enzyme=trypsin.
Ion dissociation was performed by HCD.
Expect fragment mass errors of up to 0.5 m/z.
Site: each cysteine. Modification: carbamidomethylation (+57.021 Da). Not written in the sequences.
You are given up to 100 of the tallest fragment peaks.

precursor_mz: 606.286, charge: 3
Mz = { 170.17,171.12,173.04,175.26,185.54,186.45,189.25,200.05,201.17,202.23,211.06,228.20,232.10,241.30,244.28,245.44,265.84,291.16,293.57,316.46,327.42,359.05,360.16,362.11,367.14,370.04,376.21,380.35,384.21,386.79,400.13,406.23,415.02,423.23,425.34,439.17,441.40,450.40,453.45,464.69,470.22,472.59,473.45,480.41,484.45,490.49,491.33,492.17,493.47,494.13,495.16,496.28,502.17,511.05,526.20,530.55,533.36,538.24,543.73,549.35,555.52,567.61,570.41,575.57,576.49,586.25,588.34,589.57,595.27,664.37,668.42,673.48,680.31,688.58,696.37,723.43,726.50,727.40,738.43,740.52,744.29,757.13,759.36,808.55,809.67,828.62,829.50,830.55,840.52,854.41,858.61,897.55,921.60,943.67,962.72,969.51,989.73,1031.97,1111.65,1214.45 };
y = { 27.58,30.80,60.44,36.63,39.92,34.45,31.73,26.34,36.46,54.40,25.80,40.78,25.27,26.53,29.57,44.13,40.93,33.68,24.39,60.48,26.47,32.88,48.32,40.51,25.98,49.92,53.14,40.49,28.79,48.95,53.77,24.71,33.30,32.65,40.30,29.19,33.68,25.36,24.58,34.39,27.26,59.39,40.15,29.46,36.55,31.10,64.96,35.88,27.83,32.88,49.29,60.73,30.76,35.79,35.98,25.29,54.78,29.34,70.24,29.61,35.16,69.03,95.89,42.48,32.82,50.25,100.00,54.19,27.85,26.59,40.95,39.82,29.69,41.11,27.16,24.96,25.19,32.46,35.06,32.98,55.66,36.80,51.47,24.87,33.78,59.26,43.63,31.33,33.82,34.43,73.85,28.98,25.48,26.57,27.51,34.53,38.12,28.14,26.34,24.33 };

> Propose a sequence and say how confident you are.
RGELSAEDMCTAAIHR
Confidence: 0.99
Close rivals: none

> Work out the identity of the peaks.
b8 = 858.61, y5 = 567.61, y4 = 496.28, y7 = 828.62, b10(2+) = 575.57, y6 = 668.42, y3 = 425.34, b9 = 989.73, y1 = 175.26, y8(2+) = 480.41, y9(2+) = 538.24, b7-17 = 726.50

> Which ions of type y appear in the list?
y1, y3, y4, y5, y6, y7, y8 and y9.

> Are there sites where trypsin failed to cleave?
The missed-cleavage count is 1, with no cut after R1.

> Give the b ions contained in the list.
b8, b9 and b10.

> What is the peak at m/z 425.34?
m/z 425.34: y3, the last 3 residues (IHR), charge 1+.